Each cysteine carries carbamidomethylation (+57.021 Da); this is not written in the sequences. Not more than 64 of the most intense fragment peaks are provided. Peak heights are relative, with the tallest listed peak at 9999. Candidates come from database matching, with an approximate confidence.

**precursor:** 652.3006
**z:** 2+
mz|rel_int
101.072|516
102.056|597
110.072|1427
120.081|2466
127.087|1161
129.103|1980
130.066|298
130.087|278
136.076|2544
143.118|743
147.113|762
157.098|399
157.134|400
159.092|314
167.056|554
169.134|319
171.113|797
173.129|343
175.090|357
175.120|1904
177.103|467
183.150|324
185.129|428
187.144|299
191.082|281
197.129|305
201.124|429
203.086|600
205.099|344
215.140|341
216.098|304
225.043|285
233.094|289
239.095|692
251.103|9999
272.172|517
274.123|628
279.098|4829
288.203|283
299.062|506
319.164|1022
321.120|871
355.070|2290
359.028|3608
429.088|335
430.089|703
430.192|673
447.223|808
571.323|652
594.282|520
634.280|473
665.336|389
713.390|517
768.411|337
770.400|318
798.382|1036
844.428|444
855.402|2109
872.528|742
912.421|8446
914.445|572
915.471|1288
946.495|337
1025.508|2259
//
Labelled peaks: 101.072 immonium Q, 120.081 immonium F, 129.103 y1-H2O, 130.087 y1-NH3, 136.076 immonium Y, 143.118 internal LG-CO, 147.113 y1, 171.113 internal LG, 177.103 internal GF-CO, 205.099 internal GF, 251.103 a2, 279.098 b2, 319.164 y3, 430.192 y4-NH3, 447.223 y4, 594.282 y5, 634.280 y6-NH3, 798.382 y7, 855.402 y8, 912.421 y9, 1025.508 y10
Ranking:
1) DYLGGFGFQGDK (confidence 0.99)
Calculated monoisotopic mass: 1302.5881 Da | Intensity explained: 61% | Backbone bonds with an ion: 8 of 11 | Neutral mass: 1302.587 Da | Residues whose order the peaks leave open: D1-Y2, F6-G7, G10-D11

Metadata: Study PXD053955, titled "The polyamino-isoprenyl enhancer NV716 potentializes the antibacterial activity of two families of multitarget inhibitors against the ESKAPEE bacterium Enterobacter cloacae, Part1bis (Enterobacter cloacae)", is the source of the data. Sample organism: Enterobacter cloacae. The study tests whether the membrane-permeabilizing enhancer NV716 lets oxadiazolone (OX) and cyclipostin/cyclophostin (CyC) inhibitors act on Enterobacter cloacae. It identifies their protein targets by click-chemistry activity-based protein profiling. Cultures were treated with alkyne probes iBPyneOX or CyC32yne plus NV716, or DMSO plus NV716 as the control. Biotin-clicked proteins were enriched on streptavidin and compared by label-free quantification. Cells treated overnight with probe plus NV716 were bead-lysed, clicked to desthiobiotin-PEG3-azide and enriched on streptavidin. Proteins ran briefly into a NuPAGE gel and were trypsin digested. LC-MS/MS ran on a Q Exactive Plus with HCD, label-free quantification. The sample: strain: ATCC 23355; material: cell lysate; extract: streptavidin enrichment of click-labelled proteins. Cleavage enzyme: trypsin. Mass spectrometer used: Q Exactive Plus. Fragment peaks have been charge-reduced to 1+ wherever their charge could be determined.